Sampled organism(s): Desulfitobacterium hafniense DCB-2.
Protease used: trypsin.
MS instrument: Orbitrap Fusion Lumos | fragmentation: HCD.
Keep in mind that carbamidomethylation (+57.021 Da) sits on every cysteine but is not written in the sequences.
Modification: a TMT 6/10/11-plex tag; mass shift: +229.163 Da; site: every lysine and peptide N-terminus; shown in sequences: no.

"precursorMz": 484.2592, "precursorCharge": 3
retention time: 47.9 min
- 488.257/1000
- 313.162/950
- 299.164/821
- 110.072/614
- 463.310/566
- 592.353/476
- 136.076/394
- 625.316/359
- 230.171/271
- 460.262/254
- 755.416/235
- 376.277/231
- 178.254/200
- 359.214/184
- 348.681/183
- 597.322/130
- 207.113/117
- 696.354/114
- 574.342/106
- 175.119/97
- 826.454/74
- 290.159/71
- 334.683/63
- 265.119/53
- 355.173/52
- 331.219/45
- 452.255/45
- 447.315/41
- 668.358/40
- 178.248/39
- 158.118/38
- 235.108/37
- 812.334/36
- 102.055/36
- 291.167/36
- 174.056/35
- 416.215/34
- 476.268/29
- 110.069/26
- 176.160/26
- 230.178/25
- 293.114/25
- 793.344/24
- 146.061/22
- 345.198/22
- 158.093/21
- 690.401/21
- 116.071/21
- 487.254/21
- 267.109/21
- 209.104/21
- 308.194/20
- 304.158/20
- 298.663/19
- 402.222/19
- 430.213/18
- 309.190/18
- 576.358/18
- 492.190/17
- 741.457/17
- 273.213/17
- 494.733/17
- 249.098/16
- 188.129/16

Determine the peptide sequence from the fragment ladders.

The precursor sits at m/z 484.2592 with charge 3+, so the neutral mass is 1449.756 Da.

Stepping through the y ions from the C-terminus, beginning from water plus a proton (19.018):
y1 376.277: +357.259 = K(+229.16)
y2 463.310: +87.033 = S
y3 592.353: +129.043 = E
y4 755.416: +163.063 = Y
y5 826.454: +71.038 = A
MH+ exceeds the last y ion by 624.31, corresponding to residues left unassigned

b ions, from the N-terminus, starting at a proton (1.007):
b1 359.214: +358.207 = E with the terminal +229.16
b2 488.257: +129.043 = E
b3 625.316: +137.059 = H
b4 696.354: +71.038 = A

The peptide matched here is EEHAYESK; its mass is calculated as 1449.751 Da.

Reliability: 99%
Assigned peaks: 102.055: imm E; 110.072: imm H; 136.076: imm Y; 207.113: int. AY-CO; 209.104: int. HA; 230.171: tag ion; 235.108: int. AY; 249.098: int. EH-H2O; 265.119: int. YE-CO; 267.109: int. EH; 293.114: int. YE; 304.158: b3-H2O++; 313.162: b3++; 331.219: a1; 348.681: b4++; 359.214: b1; 376.277: y1; 430.213: b5++; 460.262: a2; 463.310: y2; 488.257: b2; 494.733: b6++; 574.342: y3-H2O; 592.353: y3; 597.322: a3; 625.316: b3; 668.358: a4; 696.354: b4; 755.416: y4; 826.454: y5